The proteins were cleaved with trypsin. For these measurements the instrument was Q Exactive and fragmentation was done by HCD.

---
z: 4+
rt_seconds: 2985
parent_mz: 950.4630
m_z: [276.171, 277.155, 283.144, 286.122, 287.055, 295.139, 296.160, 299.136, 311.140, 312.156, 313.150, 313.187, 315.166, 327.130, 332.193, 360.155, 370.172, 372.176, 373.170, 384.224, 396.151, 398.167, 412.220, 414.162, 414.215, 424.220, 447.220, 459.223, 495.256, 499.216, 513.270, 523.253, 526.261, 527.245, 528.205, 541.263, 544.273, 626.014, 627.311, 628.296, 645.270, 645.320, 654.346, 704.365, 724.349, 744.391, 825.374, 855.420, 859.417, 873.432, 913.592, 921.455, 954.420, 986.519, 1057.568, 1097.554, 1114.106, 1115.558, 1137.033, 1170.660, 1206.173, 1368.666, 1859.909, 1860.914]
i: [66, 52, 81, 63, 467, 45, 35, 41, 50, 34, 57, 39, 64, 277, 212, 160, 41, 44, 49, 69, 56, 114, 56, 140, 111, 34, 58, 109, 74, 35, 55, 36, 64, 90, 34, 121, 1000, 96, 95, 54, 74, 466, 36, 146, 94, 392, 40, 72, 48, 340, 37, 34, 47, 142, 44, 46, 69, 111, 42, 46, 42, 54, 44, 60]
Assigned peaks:
mz,ion
332.193,y(3)
447.220,y(4)
544.273,y(5)
645.320,y(6)
744.391,y(7)
873.432,y(8)
986.519,y(9)
1115.558,y(10)
311.140,b(2)
724.349,b(6)
1368.666,b(12)
1859.909,b(16)
1137.033,b(20)++
315.166,y(3)-NH3
526.261,y(5)-H2O
527.245,y(5)-NH3
627.311,y(6)-H2O
628.296,y(6)-NH3
855.420,y(8)-H2O
1097.554,y(10)-H2O
921.455,b(16)-H2O++
283.144,a(2)
276.171,int(FK)
277.155,int(YI)
286.122,int(PGM)
295.139,int(TNP-H2O)
299.136,int(NSP)
313.150,int(TNP)
327.130,int(NPD)
360.155,int(PFD)
370.172,int(NSPA)
372.176,int(EIE)
373.170,int(SGVE)
398.167,int(PDNA)
412.220,int(PASGV)
414.162,int(PDNS)
414.215,int(KPGM)
459.223,int(PFDV)
541.263,int(PASGVE)
645.270,int(PGMPFD)
1860.914,b(16) 13C
Best hit: YFKPGMPFDVSVYITNPDNSPASGVEIEVTPDNAK, 90%
Mods: none; Formula: C171H256N40O56S; Mass error: +2.5 ppm; Explained intensity: 77%; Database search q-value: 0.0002; Precursor neutral mass: 3797.823 Da; Order taken from the database: Y1-F2, K3-M6, P7-V12, Y13-N16, P17-S20, P21-V25, N33-K35